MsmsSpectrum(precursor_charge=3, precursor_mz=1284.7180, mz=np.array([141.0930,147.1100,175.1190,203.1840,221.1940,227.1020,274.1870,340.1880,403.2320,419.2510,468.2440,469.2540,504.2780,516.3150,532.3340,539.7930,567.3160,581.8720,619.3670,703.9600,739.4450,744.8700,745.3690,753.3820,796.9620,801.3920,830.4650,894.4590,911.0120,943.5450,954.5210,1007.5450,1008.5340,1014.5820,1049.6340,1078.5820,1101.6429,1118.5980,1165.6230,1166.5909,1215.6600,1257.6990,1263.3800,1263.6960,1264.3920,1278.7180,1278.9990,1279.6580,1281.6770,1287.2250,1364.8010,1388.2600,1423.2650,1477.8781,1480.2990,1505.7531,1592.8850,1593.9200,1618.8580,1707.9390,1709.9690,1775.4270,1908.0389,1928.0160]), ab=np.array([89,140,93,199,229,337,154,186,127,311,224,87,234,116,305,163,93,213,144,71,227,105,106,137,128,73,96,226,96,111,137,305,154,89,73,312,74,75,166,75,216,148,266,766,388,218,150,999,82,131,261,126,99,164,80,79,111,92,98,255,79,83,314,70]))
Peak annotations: y1 at 175.1190; internal PE at 227.1020; y2 at 274.1870; internal PEI at 340.1880; y3 at 403.2320; b1 at 419.2510; internal PEIQ at 468.2440; y4 at 516.3150; b2 at 532.3340; y7++ at 581.8720; b3 at 619.3670; y10++ at 739.4450; y11++ at 796.9620; b5-CH4SO at 830.4650; b5 at 894.4590; y13++ at 911.0120; b6-CH4SO at 943.5450; y14++ at 954.5210; b6 at 1007.5450; b7-CH4SO at 1014.5820; b7 at 1078.5820; b8 at 1165.6230; b9-CH4SO at 1215.6600; p-H2O+++ at 1278.7180; b9 at 1279.6580; y20++ at 1287.2250; y9 at 1364.8010; y23++ at 1423.2650; y10 at 1477.8781; b11 at 1505.7531; y11 at 1592.8850; b12 at 1618.8580; y12 at 1707.9390; y14 at 1908.0389; b15-NH3 at 1928.0160
Peptide call: [+304.2054]-NISM[+15.9949]QIASNPEIQVVSLDDISDLTK[+304.2054]IEVR (90%)
Modifications: an iTRAQ 8-plex tag on the N-terminus, oxidation on M4 and an iTRAQ 8-plex tag on K25
Chemical formula: C152[13C]14H283N43[15N]2O56S
Calculated monoisotopic mass: 3851.0811 Da
Explained intensity: 62%
Taxon: Phaeodactylum tricornutum
Order not shown by the fragments: M4-Q5, P10-E11, Q13-V15, S21-D22, L23-K25

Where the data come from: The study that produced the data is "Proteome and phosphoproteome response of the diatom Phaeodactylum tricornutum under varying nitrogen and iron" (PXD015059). Sample source (organism): Phaeodactylum tricornutum. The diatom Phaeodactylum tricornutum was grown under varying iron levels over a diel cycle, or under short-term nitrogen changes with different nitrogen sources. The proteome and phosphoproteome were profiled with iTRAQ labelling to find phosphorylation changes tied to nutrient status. Sample details: material: cells. Protein cleavage by trypsin. The instrument was LTQ Orbitrap Velos.